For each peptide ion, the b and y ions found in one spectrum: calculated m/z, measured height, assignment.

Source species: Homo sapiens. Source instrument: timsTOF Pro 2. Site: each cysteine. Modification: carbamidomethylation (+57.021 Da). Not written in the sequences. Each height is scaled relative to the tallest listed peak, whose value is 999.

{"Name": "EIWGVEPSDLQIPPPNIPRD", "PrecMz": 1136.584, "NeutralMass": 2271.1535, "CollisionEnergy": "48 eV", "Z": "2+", "peaks": [[243.134,493,"b2"],[387.199,439,"y3"],[429.213,360,"b3"],[486.235,272,"b4"],[500.283,472,"y4"],[585.303,627,"b5"],[614.326,159,"y5"],[711.378,88,"y6"],[714.346,330,"b6"],[808.431,334,"y7"],[811.398,276,"b7"],[898.430,343,"b8"],[905.484,999,"y8"],[1018.568,38,"y9"],[1126.542,159,"b10"],[1146.627,238,"y10"],[1254.600,242,"b11"],[1259.711,171,"y11"],[1367.684,472,"b12"],[1374.738,360,"y12"],[1464.737,105,"b13"],[1558.822,105,"y14"],[1687.865,213,"y15"]]}

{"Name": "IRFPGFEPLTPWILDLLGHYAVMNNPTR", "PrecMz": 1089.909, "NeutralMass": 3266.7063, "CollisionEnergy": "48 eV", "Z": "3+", "peaks": [[514.314,56,"b4"],[601.790,999,"y10++"],[628.345,794,"b11++"],[630.301,608,"y11++"],[732.346,316,"y6"],[777.927,416,"b13++"],[834.469,248,"b14++"],[847.446,434,"b7"],[902.451,56,"y8"],[948.525,223,"b16++"],[1065.515,310,"y9"],[1102.107,447,"b19++"],[1259.595,310,"y11"],[1372.679,56,"y12"],[1426.234,81,"y25++"],[1441.763,56,"b12"]]}

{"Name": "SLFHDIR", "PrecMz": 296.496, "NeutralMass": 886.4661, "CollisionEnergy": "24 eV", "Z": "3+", "peaks": [[201.123,653,"b2"],[270.648,999,"y4++"],[288.203,579,"y2"],[400.724,553,"y6++"],[403.230,833,"y3"],[540.289,406,"y4"],[687.357,433,"y5"]]}

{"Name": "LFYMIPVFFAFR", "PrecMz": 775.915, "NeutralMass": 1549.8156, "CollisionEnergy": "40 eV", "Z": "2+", "peaks": [[261.160,341,"b2"],[393.224,276,"y3"],[424.223,338,"b3"],[540.293,222,"y4"],[555.264,249,"b4"],[668.348,317,"b5"],[687.361,167,"y5"],[786.430,235,"y6"],[883.482,999,"y7"],[996.567,406,"y8"],[1127.607,136,"y9"],[1290.670,133,"y10"]]}

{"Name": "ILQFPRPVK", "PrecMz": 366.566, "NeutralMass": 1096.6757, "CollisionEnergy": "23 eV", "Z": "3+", "peaks": [[436.261,807,"y7++"],[492.803,999,"y8++"],[499.335,659,"y4"],[596.388,496,"y5"],[743.456,525,"y6"],[871.515,333,"y7"]]}

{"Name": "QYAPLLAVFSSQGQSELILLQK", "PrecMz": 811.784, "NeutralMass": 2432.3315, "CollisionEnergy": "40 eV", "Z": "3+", "peaks": [[275.171,260,"y2"],[292.129,287,"b2"],[363.166,542,"b3"],[388.255,955,"y3"],[460.219,312,"b4"],[501.340,791,"y4"],[536.324,96,"y9++"],[564.835,230,"y10++"],[573.303,402,"b5"],[614.424,290,"y5"],[628.864,263,"y11++"],[672.380,298,"y12++"],[686.387,348,"b6"],[727.508,159,"y6"],[757.424,999,"b7"],[789.430,255,"y14++"],[838.965,194,"y15++"],[856.493,575,"b8"],[856.550,241,"y7"],[931.025,197,"y17++"],[943.582,528,"y8"],[1003.561,172,"b9"],[1036.094,120,"y19++"],[1071.612,266,"y20++"],[1071.641,118,"y9"],[1090.593,186,"b10"],[1128.662,370,"y10"],[1177.625,52,"b11"],[1256.721,238,"y11"],[1305.684,74,"b12"],[1343.753,161,"y12"],[1362.705,153,"b13"],[1430.785,181,"y13"],[1490.764,85,"b14"],[1577.853,49,"y14"]]}

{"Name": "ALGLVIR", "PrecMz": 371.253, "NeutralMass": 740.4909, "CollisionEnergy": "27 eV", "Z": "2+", "peaks": [[242.150,110,"b3"],[288.203,284,"y2"],[387.271,423,"y3"],[500.355,97,"y4"],[557.377,999,"y5"],[670.461,184,"y6"]]}

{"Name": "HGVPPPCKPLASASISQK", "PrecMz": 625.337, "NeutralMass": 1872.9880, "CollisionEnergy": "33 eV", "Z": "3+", "peaks": [[294.156,668,"b3"],[362.203,580,"y3"],[391.209,617,"b4"],[488.262,367,"b5"],[501.285,749,"y10++"],[693.874,999,"y13++"],[742.401,455,"y14++"],[745.345,624,"b7"],[790.927,580,"y15++"],[791.426,808,"y8"],[1001.563,757,"y10"],[1399.715,184,"b14"],[1580.846,66,"y15"]]}

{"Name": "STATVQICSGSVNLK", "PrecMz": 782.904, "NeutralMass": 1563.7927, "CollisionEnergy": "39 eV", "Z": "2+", "peaks": [[260.124,513,"b3"],[260.197,117,"y2"],[361.172,343,"b4"],[374.240,447,"y3"],[460.240,556,"b5"],[473.308,404,"y4"],[588.299,313,"b6"],[617.362,130,"y6"],[701.383,82,"b7"],[704.394,999,"y7"],[861.413,326,"b8"],[864.424,400,"y8"],[977.508,452,"y9"],[1005.467,52,"b10"],[1092.499,143,"b11"],[1105.567,517,"y10"],[1204.635,334,"y11"],[1305.683,269,"y12"]]}

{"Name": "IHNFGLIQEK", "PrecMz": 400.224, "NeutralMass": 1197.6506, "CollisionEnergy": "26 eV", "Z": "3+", "peaks": [[251.150,427,"b2"],[276.155,785,"y2"],[315.695,999,"y5++"],[365.193,686,"b3"],[404.214,884,"y3"],[512.262,465,"b4"],[517.298,420,"y4"],[569.283,717,"b5"],[630.382,610,"y5"],[682.367,762,"b6"],[795.451,145,"b7"],[948.515,640,"y8"]]}

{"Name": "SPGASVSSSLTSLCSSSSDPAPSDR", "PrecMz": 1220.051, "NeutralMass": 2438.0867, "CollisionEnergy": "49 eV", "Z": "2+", "peaks": [[642.321,562,"y6"],[760.347,364,"b9"],[844.380,999,"y8"],[1061.511,395,"b12"],[1566.670,94,"y15"],[1679.754,94,"y16"]]}

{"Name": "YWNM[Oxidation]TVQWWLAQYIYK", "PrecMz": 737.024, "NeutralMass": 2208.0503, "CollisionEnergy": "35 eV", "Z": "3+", "peaks": [[310.176,614,"y2"],[350.150,885,"b2"],[423.260,999,"y3"],[586.324,250,"y4"],[611.228,781,"b4"],[712.276,697,"b5"],[714.382,676,"y5"],[749.398,250,"y11++"],[785.419,708,"y6"],[811.344,718,"b6"],[898.503,448,"y7"],[939.403,666,"b7"],[1084.583,832,"y8"],[1125.482,947,"b8"]]}

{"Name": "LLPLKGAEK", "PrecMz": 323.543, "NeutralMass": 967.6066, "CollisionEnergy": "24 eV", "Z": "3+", "peaks": [[347.193,671,"y3"],[371.727,999,"y7++"],[404.214,695,"y4"],[532.309,523,"y5"],[645.393,835,"y6"]]}